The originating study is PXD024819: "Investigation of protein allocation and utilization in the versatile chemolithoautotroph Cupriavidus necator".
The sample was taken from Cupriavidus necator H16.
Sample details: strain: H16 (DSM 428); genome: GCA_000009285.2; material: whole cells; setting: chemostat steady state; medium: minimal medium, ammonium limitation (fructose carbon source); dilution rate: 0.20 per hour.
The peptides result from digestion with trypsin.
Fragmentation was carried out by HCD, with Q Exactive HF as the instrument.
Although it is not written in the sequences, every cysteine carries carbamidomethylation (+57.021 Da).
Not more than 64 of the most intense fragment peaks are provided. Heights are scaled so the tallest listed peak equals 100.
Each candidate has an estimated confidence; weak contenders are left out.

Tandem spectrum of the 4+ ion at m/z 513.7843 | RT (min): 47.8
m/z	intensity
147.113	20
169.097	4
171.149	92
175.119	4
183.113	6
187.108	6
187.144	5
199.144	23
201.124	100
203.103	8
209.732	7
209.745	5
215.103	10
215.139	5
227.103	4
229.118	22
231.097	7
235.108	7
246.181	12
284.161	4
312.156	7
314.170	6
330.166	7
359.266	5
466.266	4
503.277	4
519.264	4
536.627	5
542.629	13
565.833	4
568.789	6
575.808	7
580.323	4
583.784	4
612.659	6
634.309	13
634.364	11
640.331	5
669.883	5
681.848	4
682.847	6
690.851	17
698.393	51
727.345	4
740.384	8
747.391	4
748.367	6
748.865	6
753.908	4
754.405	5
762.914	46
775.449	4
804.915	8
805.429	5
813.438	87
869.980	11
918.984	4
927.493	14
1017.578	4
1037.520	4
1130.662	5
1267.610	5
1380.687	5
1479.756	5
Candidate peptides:
1. VVDLTEGAHIERELMLVK - 99%
Formula: C90H154N24O28S; Share of listed intensity explained: 76%; Bond coverage: 12 of 17; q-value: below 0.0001; From protein: Acetolactate synthase small subunit (ilvH, Q0KCU3); Order taken from the database: E11-M15
Fragment ions: y1 = 147.113; a2 = 171.149; int VD-28 = 187.108; int LT-28 = 187.144; b2 = 199.144; int DL-28 = 201.124; int TE-28 = 203.103; int VD = 215.103; int LT = 215.139; int DL = 229.118; int TE = 231.097; y2 = 246.181; int DLT-18 = 312.156; b3 = 314.170; int DLT = 330.166; y3 = 359.266; y14^3 = 542.629; y9^2 = 565.833; y15^3 = 580.323; y10^2 = 634.364; y11^2 = 669.883; y12^2 = 698.393; y13-18^2 = 753.908; y13-17^2 = 754.405; y13^2 = 762.914; y14^2 = 813.438; y15^2 = 869.980; y16-17^2 = 918.984; y16^2 = 927.493; y8 = 1017.578; y9 = 1130.662